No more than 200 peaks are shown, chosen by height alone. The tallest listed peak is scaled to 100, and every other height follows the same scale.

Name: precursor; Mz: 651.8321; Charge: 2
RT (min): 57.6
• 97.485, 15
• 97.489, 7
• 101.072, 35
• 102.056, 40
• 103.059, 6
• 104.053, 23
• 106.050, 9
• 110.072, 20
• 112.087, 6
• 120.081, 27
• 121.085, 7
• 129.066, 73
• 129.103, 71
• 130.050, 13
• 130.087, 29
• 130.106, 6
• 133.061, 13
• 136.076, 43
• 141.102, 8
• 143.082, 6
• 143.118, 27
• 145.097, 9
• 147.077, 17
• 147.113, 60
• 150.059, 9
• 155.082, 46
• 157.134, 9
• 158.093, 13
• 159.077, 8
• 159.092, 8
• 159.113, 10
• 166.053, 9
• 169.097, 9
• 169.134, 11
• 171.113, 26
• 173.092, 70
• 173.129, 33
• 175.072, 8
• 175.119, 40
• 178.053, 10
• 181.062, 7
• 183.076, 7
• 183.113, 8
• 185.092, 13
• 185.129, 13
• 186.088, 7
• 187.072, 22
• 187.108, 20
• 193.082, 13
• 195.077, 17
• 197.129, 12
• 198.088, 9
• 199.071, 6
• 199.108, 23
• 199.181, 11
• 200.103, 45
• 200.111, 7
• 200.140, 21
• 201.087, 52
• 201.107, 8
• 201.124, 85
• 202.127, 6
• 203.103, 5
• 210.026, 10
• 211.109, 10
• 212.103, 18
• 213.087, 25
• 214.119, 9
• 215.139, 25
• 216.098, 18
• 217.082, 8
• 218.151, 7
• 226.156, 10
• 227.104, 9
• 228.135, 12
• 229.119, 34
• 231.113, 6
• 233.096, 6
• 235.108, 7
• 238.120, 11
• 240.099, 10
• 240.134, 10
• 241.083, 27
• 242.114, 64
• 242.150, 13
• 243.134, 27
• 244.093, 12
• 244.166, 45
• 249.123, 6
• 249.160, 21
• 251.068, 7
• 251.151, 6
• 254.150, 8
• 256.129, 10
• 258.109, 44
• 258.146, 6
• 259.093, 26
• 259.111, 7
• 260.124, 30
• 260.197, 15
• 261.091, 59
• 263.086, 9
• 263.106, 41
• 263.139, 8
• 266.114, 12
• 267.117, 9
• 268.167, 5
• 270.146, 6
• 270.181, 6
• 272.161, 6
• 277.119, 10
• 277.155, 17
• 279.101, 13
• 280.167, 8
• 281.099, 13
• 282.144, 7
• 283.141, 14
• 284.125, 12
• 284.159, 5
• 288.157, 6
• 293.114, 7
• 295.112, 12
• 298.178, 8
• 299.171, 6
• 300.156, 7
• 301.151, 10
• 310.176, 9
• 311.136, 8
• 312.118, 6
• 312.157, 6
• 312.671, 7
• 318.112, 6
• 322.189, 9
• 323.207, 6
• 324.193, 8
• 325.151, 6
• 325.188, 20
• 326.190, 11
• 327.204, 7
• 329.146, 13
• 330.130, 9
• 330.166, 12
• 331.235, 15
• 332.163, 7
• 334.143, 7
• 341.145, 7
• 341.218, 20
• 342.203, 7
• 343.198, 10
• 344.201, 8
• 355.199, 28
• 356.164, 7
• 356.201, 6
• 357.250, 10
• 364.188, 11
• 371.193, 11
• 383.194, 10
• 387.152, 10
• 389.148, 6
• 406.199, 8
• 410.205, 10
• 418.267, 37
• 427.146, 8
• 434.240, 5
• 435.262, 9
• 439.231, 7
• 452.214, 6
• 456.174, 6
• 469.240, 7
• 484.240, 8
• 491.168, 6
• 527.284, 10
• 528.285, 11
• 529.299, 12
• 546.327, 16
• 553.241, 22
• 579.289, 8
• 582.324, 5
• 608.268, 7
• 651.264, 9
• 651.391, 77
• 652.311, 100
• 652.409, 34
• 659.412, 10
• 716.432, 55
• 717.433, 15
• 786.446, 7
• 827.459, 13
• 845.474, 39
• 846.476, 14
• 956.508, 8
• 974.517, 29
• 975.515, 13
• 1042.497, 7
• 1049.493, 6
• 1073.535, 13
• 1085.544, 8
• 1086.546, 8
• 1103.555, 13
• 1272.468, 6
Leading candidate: AGAEEEGLQSAIK
Estimated confidence: confident, 99%
Mods: none
Formula: C54H91N15O22
Mass error: +2.6 ppm
Cleavages seen: 11 of 12
Precursor neutral mass: 1301.650 Da
Residues whose order the peaks leave open: A1-G2
Annotation: 101.072 a2+, 102.056 immonium E, 103.059 immonium E isotope, 129.066 b2+, 129.103 y1-H2O+, 130.087 y1-NH3+, 130.106 y1-H2O+ isotope, 147.113 y1+, 200.103 b3+, 240.099 internal-GAE-H2O, 254.150 internal-SAI-H2O, 258.109 internal-GAE, 259.111 internal-GAE isotope, 260.197 y2+, 272.161 internal-SAI, 282.144 internal-EGL-H2O, 299.171 internal-GLQ, 300.156 internal-EGL, 301.151 a4+, 311.136 b4-H2O+, 312.118 internal-AEE-H2O, 329.146 b4+, 330.130 internal-AEE, 331.235 y3+, 387.152 internal-GAEE, 418.267 y4+, 529.299 y5-NH3+, 546.327 y5+, 579.289 y11-NH3++, 659.412 y6+, 716.432 y7+, 717.433 y7+ isotope, 827.459 y8-H2O+, 845.474 y8+, 846.476 y8+ isotope, 956.508 y9-H2O+, 974.517 y9+, 975.515 y9+ isotope, 1085.544 y10-H2O+, 1086.546 y10-H2O+ isotope, 1103.555 y10+

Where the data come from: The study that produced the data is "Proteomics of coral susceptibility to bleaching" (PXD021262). Conditions of this sample: organism: Montipora capitata; material: coral tissue and skeletal matrix. Proteolytic enzyme: trypsin. The spectra come from Q Exactive, and fragmentation was by HCD.